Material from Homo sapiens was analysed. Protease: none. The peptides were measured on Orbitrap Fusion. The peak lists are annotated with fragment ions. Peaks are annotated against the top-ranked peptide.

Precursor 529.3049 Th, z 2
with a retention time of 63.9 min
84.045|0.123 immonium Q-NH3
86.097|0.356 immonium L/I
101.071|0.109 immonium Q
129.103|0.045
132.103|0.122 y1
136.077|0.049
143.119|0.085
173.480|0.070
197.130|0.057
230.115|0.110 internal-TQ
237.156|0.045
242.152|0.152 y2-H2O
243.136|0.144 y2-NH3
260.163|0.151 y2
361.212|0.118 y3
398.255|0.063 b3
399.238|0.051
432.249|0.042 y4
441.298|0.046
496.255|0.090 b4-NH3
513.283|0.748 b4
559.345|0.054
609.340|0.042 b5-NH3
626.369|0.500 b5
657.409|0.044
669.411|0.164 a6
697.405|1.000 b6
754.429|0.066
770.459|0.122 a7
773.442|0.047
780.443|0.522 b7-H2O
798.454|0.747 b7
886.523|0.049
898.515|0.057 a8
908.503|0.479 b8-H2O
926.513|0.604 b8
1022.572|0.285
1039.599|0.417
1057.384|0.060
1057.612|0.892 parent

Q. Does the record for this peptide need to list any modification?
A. Modifications to report: none.

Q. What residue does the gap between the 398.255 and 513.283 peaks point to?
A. Delta = 115.028; match: aspartate (D) (residue mass 115.027).

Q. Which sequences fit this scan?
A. RLQDLATQL
Chance of being right: 99%

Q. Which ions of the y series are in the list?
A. y1, y2, y3 and y4.

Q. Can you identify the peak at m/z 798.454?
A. For m/z 798.454, the assignment is b7: the first 7 residues (RLQDLAT), charge 1+.

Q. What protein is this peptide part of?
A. E3 ubiquitin-protein ligase BRE1B (RNF40, O75150), residues 239 to 247.